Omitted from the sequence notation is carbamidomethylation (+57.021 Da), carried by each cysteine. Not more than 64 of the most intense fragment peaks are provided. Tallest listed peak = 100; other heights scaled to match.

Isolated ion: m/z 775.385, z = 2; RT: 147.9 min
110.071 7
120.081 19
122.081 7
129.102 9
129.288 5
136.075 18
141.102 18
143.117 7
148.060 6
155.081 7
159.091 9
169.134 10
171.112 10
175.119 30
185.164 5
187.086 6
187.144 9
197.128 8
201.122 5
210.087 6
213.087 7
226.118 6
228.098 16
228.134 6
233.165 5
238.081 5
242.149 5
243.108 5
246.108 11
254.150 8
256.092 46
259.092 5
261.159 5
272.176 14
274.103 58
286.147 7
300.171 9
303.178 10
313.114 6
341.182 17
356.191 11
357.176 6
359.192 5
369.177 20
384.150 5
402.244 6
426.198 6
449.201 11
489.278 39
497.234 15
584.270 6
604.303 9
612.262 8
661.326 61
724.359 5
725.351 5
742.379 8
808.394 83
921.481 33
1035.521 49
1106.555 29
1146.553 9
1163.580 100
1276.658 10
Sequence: DGTIGANLFGDSVQR
P(correct): 0.99
Formula: C65H104N20O24 | Calculated mass: 1548.7532 Da | Share of listed intensity explained: 74% | Precursor neutral mass: 1548.755 Da | Peptide ends: one end was not made by the enzyme | Order not fixed by the main ion series: D1-T3
Peak identities: y11 = 1163.580, y7 = 808.394, y6 = 661.326, b3 = 274.103, y9 = 1035.521, b3-H2O = 256.092, y4 = 489.278, y8 = 921.481, y1 = 175.119, y10 = 1106.555, b4-H2O = 369.177, imm F = 120.081, b6-H2O = 497.234, a3 = 246.108, int IGAN = 356.191, y2 = 303.178, int IG = 171.112, y12 = 1276.658, y5 = 604.303, y11-NH3 = 1146.553, b7-NH3 = 612.262, b8 = 742.379, int IG-CO = 143.117, y2-NH3 = 286.147, int NL = 228.134, b5-H2O = 426.198, y3 = 402.244, b8-H2O = 724.359, int LF = 261.159, int LF-CO = 233.165, int GAN = 243.108, int IGA = 242.149, b8-NH3 = 725.351

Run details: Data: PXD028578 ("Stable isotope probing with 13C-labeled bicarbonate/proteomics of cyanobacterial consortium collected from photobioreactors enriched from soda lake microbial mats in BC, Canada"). Organism: Phormidium sp. OSCR. Sample details: material: cell pellet; treatment: 13C-bicarbonate (2% 13C); setting: stirred photobioreactor, 16:8 h light:dark. Enzyme: trypsin. Fragmentation by HCD; spectra measured on Q Exactive.